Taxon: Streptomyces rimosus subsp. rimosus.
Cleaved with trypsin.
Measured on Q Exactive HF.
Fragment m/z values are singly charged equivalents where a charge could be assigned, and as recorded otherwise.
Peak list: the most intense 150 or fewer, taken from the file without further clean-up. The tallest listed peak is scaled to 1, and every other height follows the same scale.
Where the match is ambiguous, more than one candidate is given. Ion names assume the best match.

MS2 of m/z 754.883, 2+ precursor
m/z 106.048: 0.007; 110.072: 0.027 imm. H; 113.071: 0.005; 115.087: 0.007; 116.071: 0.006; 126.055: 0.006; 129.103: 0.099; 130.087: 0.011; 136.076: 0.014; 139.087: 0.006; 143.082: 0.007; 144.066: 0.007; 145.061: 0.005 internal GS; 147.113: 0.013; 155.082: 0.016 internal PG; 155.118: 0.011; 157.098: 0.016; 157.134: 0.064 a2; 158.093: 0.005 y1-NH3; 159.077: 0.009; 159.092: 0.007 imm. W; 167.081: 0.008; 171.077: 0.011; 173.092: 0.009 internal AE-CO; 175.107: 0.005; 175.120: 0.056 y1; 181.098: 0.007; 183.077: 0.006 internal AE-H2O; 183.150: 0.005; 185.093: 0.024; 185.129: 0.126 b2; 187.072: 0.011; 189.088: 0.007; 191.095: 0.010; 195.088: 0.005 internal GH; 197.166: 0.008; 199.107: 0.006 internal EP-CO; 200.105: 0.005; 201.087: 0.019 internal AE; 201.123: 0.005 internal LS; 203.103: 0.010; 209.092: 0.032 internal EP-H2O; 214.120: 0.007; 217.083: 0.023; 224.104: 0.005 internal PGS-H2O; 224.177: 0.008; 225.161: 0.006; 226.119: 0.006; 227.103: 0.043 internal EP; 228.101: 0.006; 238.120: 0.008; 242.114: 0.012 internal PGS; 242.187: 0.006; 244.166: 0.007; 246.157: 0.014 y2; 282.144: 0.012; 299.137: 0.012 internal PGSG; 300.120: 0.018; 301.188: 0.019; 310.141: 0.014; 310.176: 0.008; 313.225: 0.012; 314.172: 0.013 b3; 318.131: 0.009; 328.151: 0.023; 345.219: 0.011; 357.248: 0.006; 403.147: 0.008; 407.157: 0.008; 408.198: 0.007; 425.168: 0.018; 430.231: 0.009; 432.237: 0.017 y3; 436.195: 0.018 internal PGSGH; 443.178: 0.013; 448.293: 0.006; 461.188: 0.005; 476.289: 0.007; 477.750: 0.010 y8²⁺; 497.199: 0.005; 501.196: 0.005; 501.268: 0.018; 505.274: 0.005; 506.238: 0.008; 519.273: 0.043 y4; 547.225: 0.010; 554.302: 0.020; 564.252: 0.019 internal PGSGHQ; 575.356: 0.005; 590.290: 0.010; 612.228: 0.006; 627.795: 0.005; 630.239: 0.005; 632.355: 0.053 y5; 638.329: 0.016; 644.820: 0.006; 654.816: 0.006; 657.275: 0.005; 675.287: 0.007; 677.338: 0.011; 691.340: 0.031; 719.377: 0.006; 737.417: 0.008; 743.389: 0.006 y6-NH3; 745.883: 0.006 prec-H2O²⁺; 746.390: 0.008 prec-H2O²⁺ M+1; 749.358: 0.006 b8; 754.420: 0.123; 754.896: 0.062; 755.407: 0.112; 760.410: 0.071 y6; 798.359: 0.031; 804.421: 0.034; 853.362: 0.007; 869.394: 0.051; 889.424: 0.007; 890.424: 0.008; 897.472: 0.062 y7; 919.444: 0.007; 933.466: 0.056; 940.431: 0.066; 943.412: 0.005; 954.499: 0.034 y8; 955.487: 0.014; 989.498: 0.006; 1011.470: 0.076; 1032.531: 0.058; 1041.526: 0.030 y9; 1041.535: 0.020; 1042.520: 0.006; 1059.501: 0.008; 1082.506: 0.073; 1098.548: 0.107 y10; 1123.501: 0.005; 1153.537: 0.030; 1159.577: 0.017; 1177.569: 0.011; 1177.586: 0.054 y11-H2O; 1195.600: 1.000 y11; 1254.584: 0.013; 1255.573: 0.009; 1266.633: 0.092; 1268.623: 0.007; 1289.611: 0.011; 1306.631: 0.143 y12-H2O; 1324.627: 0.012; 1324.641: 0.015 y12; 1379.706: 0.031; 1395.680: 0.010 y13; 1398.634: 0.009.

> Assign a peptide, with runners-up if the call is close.
LAEPGSGHQLSWAR
Probability: 0.99

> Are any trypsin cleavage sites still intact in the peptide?
No site was missed.